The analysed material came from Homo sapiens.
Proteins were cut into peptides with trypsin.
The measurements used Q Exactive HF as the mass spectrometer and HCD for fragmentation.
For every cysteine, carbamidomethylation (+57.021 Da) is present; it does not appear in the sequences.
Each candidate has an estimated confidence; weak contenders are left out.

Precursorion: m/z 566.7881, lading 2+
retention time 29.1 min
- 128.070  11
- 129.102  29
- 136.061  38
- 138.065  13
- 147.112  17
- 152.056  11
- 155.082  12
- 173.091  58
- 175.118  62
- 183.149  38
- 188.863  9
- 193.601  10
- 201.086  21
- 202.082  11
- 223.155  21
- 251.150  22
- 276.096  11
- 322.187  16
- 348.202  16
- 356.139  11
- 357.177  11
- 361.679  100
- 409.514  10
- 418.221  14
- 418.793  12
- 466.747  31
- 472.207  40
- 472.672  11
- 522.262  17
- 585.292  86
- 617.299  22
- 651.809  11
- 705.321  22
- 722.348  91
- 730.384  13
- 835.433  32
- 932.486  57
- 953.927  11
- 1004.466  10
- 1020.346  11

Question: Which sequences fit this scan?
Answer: {"AEPLHLCHR": "almost certain"}

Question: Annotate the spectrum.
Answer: 175.118 -> y1; 472.207 -> y3; 585.292 -> y4; 722.348 -> y5; 361.679 -> y5^2; 835.433 -> y6; 418.221 -> y6^2; 932.486 -> y7; 466.747 -> y7^2; 201.086 -> b2; 705.321 -> y5-17; 522.262 -> y8-18^2; 173.091 -> a2; 223.155 -> int. LH-28; 251.150 -> int. LH; 348.202 -> int. PLH

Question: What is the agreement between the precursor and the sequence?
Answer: Against the calculated m/z of 566.7876, the error is +0.8 ppm.

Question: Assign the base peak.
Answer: The peak at m/z 361.679 belongs to y5^2, i.e. the last 5 residues (HLCHR), charge 2+.

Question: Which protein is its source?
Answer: Pseudouridylate synthase RPUSD4, mitochondrial (RPUSD4, Q96CM3), residues 143 to 151.